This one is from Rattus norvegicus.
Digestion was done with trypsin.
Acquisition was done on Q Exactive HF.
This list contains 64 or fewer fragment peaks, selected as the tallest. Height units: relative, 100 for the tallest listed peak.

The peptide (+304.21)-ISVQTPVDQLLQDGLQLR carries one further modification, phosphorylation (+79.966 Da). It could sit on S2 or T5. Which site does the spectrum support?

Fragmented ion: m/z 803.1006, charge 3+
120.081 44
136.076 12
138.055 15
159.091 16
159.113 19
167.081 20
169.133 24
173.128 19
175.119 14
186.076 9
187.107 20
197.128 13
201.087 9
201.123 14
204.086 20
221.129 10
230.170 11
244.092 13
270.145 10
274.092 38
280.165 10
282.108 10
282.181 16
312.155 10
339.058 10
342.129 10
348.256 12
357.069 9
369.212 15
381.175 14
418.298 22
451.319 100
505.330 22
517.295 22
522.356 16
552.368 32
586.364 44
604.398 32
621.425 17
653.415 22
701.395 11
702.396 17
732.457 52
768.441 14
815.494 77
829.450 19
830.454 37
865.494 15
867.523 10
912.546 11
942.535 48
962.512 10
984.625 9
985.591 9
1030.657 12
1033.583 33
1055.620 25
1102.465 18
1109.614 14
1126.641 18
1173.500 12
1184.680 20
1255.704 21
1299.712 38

The site turns out to be T5: (+304.21)-ISVQT(+79.97)PVDQLLQDGLQLR. Putting the modification on T5 matches b2 at 505.330, b3 at 604.398 and b4 at 732.457; putting it on S2 does not.

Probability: 0.99
Identified fragments:
175.119,y1
586.364,y5
701.395,y6
829.450,y7
942.535,y8
1055.620,y9
418.298,b1
505.330,b2
604.398,b3
732.457,b4
815.494,b5-H3PO4
912.546,b6-H3PO4
1126.641,b8-H3PO4
312.155,int PVD